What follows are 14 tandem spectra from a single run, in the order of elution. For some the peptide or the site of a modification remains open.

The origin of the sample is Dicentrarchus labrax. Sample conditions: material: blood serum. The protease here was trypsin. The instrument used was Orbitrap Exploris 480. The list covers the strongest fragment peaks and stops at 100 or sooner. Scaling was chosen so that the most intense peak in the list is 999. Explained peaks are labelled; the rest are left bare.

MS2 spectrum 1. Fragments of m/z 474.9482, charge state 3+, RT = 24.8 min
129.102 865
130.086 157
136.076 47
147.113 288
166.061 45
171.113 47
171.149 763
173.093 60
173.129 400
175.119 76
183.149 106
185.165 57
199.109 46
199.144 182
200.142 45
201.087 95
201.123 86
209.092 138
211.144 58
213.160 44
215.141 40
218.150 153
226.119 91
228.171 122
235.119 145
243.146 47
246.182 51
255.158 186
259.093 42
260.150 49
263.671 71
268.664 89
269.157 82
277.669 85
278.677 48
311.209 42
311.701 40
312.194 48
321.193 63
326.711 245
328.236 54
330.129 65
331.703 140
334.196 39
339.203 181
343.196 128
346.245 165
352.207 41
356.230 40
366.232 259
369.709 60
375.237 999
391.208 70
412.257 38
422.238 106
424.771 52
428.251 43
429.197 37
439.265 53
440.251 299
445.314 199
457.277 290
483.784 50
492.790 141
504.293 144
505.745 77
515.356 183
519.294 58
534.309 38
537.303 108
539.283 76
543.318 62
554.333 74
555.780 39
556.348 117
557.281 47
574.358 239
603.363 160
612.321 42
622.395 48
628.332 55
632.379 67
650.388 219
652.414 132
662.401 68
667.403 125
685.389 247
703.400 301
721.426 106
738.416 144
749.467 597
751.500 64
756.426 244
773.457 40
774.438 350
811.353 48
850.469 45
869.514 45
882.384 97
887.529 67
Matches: no peptide assigned

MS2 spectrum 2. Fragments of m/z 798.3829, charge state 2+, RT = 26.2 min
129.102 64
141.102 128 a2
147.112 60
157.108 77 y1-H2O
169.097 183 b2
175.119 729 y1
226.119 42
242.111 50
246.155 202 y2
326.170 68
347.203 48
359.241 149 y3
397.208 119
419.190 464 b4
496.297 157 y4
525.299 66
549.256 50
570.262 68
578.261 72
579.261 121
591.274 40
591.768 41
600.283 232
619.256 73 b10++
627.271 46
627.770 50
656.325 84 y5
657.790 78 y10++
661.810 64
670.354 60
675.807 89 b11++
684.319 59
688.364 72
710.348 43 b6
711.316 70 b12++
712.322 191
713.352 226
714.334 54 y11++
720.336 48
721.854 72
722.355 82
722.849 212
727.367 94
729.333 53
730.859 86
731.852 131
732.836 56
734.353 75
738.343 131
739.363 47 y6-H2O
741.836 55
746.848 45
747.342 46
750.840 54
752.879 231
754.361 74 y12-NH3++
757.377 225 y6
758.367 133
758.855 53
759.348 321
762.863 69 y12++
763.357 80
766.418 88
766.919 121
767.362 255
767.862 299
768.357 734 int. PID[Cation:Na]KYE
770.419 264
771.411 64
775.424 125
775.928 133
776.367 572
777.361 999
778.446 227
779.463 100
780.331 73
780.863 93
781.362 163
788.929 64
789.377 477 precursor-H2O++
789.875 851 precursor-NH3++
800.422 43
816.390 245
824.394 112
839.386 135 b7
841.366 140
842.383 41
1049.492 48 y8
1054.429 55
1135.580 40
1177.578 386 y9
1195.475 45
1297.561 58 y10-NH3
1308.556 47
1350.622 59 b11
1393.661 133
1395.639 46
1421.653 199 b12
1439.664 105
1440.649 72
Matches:
- APIDKYETC[Carbamidomethyl]HLAR + a sodium ion in place of a proton (+21.982 Da) (site open), probability 0.90

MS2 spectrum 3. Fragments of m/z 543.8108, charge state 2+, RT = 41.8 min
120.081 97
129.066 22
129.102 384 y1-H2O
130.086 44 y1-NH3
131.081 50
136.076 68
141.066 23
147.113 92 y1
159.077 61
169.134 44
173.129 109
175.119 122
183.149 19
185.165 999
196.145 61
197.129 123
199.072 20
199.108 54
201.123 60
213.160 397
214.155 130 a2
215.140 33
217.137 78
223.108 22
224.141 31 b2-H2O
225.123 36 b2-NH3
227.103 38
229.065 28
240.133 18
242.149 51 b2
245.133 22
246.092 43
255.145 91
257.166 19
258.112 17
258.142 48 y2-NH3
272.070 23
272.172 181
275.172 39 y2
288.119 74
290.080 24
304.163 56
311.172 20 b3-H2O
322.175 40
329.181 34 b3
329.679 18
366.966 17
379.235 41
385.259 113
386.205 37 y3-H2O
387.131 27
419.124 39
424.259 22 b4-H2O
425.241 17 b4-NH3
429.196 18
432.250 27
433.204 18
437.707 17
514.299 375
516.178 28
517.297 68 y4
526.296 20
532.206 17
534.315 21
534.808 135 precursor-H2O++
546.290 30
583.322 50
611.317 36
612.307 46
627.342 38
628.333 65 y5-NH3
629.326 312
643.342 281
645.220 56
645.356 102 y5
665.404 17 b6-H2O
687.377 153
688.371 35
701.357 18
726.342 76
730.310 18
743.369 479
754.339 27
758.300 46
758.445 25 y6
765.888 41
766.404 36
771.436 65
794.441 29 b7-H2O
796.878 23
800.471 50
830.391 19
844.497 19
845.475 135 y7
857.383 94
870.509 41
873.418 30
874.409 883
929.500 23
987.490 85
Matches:
- QLSIQLQ[Deamidated]QK, probability 0.90

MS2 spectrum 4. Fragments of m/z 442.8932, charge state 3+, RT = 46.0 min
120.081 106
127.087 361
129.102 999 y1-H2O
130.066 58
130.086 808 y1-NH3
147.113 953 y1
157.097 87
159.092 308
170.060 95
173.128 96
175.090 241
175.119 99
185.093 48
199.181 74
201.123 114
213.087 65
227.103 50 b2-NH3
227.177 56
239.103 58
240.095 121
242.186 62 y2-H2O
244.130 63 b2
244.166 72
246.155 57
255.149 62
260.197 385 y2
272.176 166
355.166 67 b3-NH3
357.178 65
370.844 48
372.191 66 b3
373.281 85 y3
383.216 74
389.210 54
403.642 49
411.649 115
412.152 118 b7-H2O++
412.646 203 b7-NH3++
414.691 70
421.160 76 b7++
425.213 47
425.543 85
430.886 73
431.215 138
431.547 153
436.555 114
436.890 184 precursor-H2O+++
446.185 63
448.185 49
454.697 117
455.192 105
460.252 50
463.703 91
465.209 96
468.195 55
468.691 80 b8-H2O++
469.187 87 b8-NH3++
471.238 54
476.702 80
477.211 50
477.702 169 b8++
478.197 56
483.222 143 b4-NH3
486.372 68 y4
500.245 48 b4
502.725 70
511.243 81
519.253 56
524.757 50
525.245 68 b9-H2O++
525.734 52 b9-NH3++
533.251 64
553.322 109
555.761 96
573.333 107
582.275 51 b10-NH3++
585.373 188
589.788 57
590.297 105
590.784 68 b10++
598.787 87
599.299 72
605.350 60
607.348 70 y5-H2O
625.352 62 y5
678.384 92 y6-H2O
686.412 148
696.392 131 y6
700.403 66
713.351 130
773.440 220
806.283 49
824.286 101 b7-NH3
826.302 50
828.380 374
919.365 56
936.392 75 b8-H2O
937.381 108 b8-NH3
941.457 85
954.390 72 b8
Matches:
- KDQQMADLILK, carrying an aluminium ion in place of three protons (+23.958 Da) at an undetermined site, probability 0.90

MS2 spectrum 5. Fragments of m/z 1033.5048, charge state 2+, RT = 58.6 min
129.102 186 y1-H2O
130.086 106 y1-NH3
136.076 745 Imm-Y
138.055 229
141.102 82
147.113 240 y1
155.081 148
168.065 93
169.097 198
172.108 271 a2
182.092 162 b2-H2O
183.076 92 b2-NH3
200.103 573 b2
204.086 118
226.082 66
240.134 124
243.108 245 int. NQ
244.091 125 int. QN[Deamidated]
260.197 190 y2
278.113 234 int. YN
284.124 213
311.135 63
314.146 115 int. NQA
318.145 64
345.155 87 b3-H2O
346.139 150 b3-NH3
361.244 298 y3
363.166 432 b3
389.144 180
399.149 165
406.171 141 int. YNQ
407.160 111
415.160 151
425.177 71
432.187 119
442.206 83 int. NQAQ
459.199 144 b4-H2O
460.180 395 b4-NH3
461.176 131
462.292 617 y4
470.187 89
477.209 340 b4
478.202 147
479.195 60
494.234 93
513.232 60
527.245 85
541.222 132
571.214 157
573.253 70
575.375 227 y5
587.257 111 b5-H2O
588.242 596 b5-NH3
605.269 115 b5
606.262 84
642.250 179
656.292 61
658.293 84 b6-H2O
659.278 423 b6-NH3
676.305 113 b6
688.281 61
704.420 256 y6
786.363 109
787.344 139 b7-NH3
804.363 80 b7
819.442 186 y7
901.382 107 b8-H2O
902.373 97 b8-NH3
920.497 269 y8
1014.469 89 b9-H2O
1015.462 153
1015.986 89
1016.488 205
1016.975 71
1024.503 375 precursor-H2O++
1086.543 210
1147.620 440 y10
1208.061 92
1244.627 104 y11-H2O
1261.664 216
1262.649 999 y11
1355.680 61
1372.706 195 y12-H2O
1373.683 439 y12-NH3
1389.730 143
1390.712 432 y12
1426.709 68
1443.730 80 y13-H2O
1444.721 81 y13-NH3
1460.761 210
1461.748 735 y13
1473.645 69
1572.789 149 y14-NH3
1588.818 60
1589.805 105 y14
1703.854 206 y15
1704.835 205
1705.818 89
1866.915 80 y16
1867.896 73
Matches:
- QAYNQAQN[Deamidated]INTDEITTLK, probability 0.98

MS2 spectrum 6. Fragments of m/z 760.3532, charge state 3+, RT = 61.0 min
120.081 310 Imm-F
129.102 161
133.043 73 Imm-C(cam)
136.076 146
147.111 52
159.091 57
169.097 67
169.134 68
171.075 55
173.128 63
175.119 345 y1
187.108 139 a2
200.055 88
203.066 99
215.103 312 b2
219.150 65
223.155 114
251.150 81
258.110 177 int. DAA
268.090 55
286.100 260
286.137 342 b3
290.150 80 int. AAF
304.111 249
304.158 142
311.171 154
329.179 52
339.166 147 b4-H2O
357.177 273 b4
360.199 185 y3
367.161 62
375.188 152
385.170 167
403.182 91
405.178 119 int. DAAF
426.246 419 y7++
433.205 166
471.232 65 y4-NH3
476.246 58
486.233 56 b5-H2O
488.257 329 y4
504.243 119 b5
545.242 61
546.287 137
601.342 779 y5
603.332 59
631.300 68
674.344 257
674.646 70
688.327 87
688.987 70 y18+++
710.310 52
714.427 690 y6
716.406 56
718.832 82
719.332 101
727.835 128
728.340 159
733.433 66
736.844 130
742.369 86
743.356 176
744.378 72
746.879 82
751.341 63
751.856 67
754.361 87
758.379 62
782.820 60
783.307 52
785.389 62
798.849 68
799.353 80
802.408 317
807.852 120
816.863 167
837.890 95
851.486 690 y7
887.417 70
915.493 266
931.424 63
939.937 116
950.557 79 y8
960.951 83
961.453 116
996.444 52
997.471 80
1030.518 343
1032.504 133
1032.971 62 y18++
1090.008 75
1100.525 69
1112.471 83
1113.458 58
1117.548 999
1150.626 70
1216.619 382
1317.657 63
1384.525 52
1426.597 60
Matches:
- VDAAFVC[Carbamidomethyl]PDDNTVHIIQGQR with an aluminium ion in place of three protons (+23.958 Da); the site is not settled, probability 0.90

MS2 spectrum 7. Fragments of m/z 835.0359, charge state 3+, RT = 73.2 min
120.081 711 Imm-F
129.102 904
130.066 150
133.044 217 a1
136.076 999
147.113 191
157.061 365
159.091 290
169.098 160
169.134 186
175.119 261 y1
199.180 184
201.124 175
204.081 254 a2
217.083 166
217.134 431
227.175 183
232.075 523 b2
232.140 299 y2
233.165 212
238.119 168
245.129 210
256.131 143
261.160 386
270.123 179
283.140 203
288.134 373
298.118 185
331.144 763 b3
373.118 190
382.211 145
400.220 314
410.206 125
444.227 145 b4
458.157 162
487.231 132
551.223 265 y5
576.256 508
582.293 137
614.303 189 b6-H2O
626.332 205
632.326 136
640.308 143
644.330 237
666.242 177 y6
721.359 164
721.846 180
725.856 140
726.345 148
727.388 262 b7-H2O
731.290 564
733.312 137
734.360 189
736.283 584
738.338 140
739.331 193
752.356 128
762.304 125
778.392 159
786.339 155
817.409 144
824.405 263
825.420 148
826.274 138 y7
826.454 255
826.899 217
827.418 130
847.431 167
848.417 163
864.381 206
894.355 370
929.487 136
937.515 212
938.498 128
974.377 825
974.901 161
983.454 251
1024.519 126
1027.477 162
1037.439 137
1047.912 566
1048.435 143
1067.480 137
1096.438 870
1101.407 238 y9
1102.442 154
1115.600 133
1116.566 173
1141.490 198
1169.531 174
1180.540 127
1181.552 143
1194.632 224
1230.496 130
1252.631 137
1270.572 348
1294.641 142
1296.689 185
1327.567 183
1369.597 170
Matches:
- C[Carbamidomethyl]AVITSIPASATTEFQC[Carbamidomethyl]N[Deamidated]GM[Oxidation]DGR, probability 0.90

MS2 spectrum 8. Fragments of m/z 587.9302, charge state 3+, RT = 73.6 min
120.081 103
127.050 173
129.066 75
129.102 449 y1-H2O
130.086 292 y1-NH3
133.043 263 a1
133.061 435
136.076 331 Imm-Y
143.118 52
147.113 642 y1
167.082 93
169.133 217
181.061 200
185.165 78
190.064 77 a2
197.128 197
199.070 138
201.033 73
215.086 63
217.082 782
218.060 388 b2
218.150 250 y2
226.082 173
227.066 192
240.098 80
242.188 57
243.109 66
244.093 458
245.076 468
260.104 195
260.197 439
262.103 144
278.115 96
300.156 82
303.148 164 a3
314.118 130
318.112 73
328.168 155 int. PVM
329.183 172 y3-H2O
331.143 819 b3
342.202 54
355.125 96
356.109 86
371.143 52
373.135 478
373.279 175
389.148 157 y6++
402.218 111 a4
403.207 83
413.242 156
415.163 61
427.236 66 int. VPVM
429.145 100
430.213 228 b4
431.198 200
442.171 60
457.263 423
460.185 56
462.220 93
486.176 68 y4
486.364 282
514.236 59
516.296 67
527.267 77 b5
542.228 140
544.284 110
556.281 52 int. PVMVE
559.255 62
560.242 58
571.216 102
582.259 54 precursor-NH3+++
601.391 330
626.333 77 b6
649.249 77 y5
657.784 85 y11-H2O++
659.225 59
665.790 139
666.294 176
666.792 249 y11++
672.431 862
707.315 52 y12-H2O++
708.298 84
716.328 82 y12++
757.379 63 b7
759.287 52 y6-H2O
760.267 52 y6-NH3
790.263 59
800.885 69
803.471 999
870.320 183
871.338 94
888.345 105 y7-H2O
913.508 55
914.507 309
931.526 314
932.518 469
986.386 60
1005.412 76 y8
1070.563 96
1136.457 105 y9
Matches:
- C[Carbamidomethyl]GLVPVMVEQYDEAK with an aluminium ion in place of three protons (+23.958 Da) (unlocalised), probability 0.90

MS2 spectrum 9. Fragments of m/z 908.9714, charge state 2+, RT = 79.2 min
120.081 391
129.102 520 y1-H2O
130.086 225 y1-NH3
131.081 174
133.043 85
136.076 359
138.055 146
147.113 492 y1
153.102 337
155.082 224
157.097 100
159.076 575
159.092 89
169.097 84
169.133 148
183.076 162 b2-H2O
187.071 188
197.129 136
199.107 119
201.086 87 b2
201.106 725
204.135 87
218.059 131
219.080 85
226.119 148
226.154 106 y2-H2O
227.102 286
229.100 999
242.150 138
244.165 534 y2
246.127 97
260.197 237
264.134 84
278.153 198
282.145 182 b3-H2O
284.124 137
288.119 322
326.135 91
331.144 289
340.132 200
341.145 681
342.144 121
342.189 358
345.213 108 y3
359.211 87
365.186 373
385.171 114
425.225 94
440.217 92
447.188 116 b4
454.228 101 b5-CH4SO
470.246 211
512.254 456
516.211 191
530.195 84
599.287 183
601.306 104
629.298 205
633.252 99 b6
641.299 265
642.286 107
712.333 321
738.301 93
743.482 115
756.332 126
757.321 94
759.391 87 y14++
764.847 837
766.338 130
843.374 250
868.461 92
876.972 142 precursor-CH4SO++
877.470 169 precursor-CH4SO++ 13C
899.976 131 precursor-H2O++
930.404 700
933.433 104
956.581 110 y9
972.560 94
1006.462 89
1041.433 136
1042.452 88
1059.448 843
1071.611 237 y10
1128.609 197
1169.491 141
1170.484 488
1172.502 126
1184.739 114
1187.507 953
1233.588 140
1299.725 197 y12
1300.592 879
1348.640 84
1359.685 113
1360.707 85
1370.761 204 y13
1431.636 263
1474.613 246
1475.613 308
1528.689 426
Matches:
- [Acetyl]-ASVM[Oxidation]ADIDALKADITPK, probability 0.40
- anything else, probability 0.60

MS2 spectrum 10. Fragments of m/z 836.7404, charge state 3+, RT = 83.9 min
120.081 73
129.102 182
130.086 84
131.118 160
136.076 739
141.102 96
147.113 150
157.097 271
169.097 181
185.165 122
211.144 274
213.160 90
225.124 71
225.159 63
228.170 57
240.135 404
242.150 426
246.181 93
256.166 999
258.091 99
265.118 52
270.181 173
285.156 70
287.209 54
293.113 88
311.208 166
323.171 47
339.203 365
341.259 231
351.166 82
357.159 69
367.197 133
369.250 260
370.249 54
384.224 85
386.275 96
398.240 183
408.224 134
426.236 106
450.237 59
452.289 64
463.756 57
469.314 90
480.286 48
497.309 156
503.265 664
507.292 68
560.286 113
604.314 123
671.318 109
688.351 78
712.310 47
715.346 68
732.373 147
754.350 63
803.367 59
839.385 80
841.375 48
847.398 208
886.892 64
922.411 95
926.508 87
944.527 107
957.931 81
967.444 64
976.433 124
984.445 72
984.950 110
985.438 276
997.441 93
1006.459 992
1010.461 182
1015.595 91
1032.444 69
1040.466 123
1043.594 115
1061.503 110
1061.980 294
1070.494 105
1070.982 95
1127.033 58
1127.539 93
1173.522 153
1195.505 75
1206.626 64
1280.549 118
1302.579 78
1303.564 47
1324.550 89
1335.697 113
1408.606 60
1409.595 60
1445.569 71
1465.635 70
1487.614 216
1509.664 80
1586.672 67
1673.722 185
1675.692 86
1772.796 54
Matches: no peptide assigned

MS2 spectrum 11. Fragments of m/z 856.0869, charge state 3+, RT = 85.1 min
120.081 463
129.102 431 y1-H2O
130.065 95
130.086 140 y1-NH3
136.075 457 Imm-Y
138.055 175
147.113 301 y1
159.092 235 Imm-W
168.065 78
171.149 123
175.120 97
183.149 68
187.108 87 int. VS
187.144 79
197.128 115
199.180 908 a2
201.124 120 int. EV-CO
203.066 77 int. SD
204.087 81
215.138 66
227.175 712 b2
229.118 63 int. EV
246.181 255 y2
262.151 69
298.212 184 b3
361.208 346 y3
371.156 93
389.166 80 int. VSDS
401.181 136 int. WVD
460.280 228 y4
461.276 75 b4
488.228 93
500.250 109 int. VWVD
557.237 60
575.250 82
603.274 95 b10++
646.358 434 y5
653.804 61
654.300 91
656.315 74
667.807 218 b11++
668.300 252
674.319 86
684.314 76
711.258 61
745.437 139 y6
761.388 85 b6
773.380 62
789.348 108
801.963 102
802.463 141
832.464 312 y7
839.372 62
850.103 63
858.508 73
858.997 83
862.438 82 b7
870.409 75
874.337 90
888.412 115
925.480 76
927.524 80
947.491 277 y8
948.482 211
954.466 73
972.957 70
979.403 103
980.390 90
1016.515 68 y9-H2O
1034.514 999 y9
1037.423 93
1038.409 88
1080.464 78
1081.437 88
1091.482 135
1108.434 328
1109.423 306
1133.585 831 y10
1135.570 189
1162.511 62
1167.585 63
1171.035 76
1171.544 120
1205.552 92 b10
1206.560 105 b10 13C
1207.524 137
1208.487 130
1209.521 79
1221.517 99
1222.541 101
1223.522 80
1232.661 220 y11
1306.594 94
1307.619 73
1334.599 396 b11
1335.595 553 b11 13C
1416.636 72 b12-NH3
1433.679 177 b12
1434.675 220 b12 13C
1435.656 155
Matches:
- ILAYYHTNN[Deamidated]NEVVSDSVWVDVK, probability 0.40
- ILAYYHTN[Deamidated]NNEVVSDSVWVDVK, probability 0.30
- ILAYYHTNNN[Deamidated]EVVSDSVWVDVK, probability 0.25

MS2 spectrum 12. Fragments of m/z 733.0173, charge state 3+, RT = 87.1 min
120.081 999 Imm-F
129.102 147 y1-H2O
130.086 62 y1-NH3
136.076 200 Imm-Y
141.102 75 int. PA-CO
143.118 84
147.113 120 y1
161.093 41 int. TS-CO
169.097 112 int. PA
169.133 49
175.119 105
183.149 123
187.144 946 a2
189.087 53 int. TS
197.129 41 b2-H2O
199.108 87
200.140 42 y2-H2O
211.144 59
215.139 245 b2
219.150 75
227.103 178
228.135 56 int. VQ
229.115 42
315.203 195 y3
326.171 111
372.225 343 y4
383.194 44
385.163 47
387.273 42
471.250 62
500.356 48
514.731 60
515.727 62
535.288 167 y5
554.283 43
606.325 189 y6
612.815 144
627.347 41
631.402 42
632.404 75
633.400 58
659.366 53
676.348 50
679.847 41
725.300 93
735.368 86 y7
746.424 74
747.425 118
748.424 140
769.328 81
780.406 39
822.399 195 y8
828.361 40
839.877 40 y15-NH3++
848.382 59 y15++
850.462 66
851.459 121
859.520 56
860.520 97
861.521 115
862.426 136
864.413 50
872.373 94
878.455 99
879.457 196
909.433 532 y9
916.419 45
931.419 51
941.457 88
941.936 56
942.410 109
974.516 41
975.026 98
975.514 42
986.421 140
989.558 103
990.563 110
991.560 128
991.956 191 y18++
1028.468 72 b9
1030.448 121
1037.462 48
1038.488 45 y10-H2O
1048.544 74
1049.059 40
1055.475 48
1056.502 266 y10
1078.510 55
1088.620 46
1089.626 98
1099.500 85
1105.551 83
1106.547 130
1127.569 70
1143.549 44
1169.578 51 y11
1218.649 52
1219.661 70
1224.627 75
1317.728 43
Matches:
- TLTSVQDFNLFSSEAYGPAK + a sodium ion in place of a proton (+21.982 Da) (site open), probability 0.90

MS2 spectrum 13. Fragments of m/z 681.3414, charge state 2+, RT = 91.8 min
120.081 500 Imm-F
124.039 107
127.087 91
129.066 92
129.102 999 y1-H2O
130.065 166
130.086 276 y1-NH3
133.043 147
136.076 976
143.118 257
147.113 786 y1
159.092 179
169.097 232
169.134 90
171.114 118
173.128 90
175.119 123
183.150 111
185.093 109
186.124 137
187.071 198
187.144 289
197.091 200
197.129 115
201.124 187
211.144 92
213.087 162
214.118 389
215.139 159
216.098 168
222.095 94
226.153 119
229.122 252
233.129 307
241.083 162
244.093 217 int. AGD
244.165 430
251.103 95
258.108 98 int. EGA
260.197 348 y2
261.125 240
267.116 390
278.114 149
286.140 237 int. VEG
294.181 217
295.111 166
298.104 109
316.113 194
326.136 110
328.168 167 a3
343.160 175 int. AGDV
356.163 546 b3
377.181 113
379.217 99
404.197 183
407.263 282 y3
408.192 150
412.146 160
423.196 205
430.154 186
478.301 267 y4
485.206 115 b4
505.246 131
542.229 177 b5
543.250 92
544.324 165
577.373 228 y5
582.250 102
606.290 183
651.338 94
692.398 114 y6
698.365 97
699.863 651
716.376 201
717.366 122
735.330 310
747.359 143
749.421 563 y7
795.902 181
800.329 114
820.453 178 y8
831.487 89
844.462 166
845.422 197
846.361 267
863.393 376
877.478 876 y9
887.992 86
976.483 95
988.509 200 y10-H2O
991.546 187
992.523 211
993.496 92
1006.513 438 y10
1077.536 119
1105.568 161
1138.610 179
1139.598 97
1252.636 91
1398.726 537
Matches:
- C[Pyro-carbamidomethyl]LVEGAGDVAFIK, probability 0.70
- anything else, probability 0.30

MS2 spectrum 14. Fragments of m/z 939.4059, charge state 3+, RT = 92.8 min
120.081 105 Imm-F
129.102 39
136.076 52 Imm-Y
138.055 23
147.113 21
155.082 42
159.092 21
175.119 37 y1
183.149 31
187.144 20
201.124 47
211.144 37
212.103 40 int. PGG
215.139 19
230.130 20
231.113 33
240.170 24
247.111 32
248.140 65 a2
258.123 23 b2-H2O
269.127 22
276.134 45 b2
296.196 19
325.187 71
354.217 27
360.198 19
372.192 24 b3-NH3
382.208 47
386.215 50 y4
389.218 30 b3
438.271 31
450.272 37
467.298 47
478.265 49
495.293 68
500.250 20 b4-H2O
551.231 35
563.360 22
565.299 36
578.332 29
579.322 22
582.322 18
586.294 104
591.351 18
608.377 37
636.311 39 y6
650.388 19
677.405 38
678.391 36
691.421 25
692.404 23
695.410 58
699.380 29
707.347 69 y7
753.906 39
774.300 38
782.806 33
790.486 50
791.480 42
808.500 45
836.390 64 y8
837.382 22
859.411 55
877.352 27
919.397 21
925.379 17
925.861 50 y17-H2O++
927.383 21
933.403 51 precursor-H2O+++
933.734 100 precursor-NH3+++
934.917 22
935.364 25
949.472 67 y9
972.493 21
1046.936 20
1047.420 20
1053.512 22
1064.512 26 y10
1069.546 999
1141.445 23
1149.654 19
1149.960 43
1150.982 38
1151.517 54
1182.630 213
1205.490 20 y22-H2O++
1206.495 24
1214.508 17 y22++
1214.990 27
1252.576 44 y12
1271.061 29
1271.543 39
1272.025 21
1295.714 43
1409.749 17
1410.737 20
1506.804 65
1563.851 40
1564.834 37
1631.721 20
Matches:
- QFLEGPLYDSNFDTSDLEASYPGGR, carrying a calcium ion in place of two protons (+37.947 Da) at an undetermined site, probability 0.90